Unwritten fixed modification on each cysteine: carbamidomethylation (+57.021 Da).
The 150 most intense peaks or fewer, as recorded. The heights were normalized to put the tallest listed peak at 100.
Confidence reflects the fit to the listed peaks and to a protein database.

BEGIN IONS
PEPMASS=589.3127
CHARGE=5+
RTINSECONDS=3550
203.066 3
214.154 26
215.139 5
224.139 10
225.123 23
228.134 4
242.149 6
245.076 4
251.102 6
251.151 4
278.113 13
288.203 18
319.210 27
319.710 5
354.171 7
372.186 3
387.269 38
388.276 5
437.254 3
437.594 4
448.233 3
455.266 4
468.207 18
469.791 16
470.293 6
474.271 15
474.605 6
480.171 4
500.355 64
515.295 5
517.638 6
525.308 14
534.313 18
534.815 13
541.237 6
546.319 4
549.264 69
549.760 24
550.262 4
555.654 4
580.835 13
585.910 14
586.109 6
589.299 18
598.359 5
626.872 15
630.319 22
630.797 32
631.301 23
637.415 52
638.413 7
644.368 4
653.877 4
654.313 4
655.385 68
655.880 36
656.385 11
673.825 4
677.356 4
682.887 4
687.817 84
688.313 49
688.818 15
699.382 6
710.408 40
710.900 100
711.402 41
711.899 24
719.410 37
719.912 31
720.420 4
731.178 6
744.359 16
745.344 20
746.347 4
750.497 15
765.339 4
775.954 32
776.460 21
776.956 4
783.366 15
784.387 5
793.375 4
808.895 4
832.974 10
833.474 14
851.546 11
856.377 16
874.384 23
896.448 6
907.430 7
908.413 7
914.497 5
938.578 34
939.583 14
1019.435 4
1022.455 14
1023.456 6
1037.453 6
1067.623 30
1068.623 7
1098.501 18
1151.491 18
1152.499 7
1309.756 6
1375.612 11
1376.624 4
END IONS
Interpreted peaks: [(203.07, "int(SD)"), (214.15, "a2"), (215.14, "int(TL)"), (224.14, "b2-H2O"), (225.12, "b2-NH3"), (228.13, "int(NI)"), (242.15, "b2"), (245.08, "int(ED)"), (251.15, "int(LH)"), (278.11, "int(YN)"), (288.20, "y2"), (319.21, "y5++"), (319.71, "y5++ 13C"), (372.19, "int(K(gg)E)"), (387.27, "y3"), (388.28, "y3 13C"), (437.25, "y10+++"), (448.23, "b8-H2O++"), (468.21, "b4-H2O"), (469.79, "y8++"), (470.29, "y8++ 13C"), (480.17, "int(SDYN)"), (500.36, "y4"), (517.64, "y12+++"), (525.31, "y9-H2O++"), (534.31, "y9++"), (534.82, "y9++ 13C"), (549.26, "b10-H2O++"), (555.65, "y13+++"), (585.91, "precursor-NH3^5"), (586.11, "precursor-NH3^5 13C"), (630.80, "b11-H2O++"), (631.30, "b11-H2O++ 13C"), (637.42, "y5"), (638.41, "y5 13C"), (655.39, "y10++"), (655.88, "y10++ 13C"), (656.39, "y10++ 13C2"), (677.36, "y16+++"), (687.82, "b12-H2O++"), (688.31, "b12-H2O++ 13C"), (688.82, "b12-H2O++ 13C2"), (710.41, "y11-H2O++"), (710.90, "y11-NH3++"), (711.40, "y11-NH3++ 13C"), (711.90, "y11-NH3++ 13C2"), (719.41, "y11++"), (719.91, "y11++ 13C"), (720.42, "y11++ 13C2"), (744.36, "b13-H2O++"), (750.50, "y6"), (775.95, "y12++"), (776.46, "y12++ 13C"), (776.96, "y12++ 13C2"), (783.37, "b7-NH3"), (832.97, "y13++"), (833.47, "y13++ 13C"), (851.55, "y7"), (896.45, "b8-NH3"), (914.50, "y14++"), (938.58, "y8"), (939.58, "y8 13C"), (1067.62, "y9"), (1068.62, "y9 13C"), (1098.50, "b10-NH3"), (1309.76, "y10"), (1375.61, "b12-NH3"), (1376.62, "b12-NH3 13C")]
Match: QLEDGRTLSDYNIQK(gg)ESTLHLVLR
Assignment confidence: 0.99
PTMs: a diglycine remnant of ubiquitin on K15; Explained intensity: 80%; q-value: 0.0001; Observed mass: 2941.527 Da; Stretches of unproven order: Q1-L2, E3-L8, S9-D10, L23-R24

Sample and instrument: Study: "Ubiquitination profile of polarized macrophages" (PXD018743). This one is from Mus musculus. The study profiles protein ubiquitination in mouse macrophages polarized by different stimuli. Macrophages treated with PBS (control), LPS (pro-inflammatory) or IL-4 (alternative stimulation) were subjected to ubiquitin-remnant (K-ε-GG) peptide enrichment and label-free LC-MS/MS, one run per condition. Sample conditions: material: macrophages; treatment: vehicle (PBS); extract: K-ε-GG ubiquitin remnant peptide enrichment. Peptides were produced with trypsin as the protease. Acquired on Q Exactive with HCD.